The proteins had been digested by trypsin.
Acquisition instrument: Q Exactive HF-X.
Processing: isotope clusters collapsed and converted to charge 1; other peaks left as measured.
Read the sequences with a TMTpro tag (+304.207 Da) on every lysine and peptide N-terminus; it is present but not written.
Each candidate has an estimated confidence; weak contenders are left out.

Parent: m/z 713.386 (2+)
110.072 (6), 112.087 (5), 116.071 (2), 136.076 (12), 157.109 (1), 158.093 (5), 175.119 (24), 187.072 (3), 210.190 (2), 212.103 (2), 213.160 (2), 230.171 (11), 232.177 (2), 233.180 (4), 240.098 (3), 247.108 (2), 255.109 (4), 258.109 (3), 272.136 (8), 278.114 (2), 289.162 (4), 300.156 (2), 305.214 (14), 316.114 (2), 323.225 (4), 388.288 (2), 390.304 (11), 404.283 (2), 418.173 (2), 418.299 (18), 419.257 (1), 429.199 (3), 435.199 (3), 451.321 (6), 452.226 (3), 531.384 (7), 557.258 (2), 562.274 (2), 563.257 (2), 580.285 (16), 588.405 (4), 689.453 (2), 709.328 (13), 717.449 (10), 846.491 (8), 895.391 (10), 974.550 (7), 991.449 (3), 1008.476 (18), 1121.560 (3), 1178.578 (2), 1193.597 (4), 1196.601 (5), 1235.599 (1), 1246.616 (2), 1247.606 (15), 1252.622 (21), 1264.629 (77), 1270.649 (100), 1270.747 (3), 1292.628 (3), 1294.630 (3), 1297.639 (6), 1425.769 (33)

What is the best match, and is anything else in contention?
ILGEEQYNR
Posterior probability: 99%
Competing matches: n/a

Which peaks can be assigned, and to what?
175.119 = y1, 289.162 = y2, 452.226 = y3, 580.285 = y4, 709.328 = y5, 895.391 = y7, 1008.476 = y8, 418.299 = b1, 531.384 = b2, 588.405 = b3, 717.449 = b4, 846.491 = b5, 974.550 = b6, 157.109 = y1-H2O, 158.093 = y1-NH3, 272.136 = y2-NH3, 435.199 = y3-NH3, 562.274 = y4-H2O, 563.257 = y4-NH3, 991.449 = y8-NH3, 390.304 = a1, 689.453 = a4, 1425.769 = prec, 300.156 = int LGE, 316.114 = int GEE, 429.199 = int LGEE, 112.087 = imm. R-NH3, 136.076 = imm. Y, 305.214 = cleaved tag

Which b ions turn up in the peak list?
b1, b2, b3, b4, b5 and b6.

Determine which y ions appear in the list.
y1, y2, y3, y4, y5, y7 and y8.